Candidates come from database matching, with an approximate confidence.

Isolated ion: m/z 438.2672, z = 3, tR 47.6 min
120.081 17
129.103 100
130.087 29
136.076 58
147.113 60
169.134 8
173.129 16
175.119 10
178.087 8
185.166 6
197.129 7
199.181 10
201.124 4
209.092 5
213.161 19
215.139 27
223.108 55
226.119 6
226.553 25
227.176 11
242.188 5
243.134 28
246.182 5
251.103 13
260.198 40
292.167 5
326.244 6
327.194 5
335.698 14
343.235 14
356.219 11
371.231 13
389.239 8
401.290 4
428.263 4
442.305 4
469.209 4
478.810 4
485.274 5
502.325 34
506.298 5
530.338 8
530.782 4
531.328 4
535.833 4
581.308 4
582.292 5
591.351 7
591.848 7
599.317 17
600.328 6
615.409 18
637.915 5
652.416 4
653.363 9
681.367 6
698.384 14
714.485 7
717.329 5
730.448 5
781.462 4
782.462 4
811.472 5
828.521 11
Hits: {"LENKNVLLEIK": "99%"}
Modified residues: none; Theoretical neutral mass: 1311.7762 Da; Precursor mass error: +2.7 ppm; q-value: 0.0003; Species: Fervidobacterium pennivorans; Order not shown by the fragments: L1-E2
Ions assigned:
ion	m/z
y1	147.113
y2	260.198
y3	389.239
y4	502.325
y5	615.409
y6	714.485
y7	828.521
y8(2+)	478.810
y9(2+)	535.833
b2	243.134
b4	485.274
b5	599.317
b6	698.384
b7	811.472
y1-18	129.103
y1-17	130.087
y2-18	242.188
y3-18	371.231
y10-18(2+)	591.351
b5-18	581.308
b5-17	582.292
a2	215.139
int. VL-28	185.166
int. LL-28	199.181
int. VL	213.161
int. LL	227.176
int. VLL	326.244
int. LLE	356.219
y10-18(2+) isotope	591.848

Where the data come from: Sampled organism(s): Fervidobacterium pennivorans DSM 9078. Recorded for this sample: strain: DSM 9078; genome: CP003260. Peptides were produced with trypsin as the protease. Instrument | Orbitrap Exploris 480.